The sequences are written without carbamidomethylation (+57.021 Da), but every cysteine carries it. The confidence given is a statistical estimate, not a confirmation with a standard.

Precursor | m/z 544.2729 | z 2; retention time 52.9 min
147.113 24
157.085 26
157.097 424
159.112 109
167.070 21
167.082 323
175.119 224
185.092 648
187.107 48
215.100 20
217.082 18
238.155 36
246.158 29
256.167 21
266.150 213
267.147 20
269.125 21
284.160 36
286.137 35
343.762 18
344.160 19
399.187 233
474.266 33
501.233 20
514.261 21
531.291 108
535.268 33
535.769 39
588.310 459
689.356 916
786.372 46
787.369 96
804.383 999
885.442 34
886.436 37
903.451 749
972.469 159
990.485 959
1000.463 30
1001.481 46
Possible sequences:
1. PSVDTGGGLER, 99%
Theoretical neutral mass: 1086.5306 Da | Bond coverage: 8 of 10 | Taxon: Bdellovibrio bacteriovorus | Order not shown by the fragments: G8-E10
Peak identities: 157.097 a(2), 159.112 int(SV-CO), 167.082 b(2)-H2O, 175.119 y(1), 185.092 b(2), 187.107 int(SV), 217.082 int(DT), 256.167 a(3), 266.150 y(5)++, 284.160 b(3), 399.187 b(4), 474.266 y(4), 514.261 y(5)-NH3, 531.291 y(5), 535.268 precursor-H2O++, 535.769 precursor-H2O++ M+1, 588.310 y(6), 689.356 y(7), 786.372 y(8)-H2O, 804.383 y(8), 885.442 y(9)-H2O, 903.451 y(9), 972.469 y(10)-H2O, 990.485 y(10)

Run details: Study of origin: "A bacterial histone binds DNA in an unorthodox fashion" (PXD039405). Experimental condition: organism: Bdellovibrio bacteriovorus; material: cells; extract: whole cell extract; method: Q Exactive, HCD, 120 min gradient. Digestion protease: trypsin. The method of fragmentation was HCD.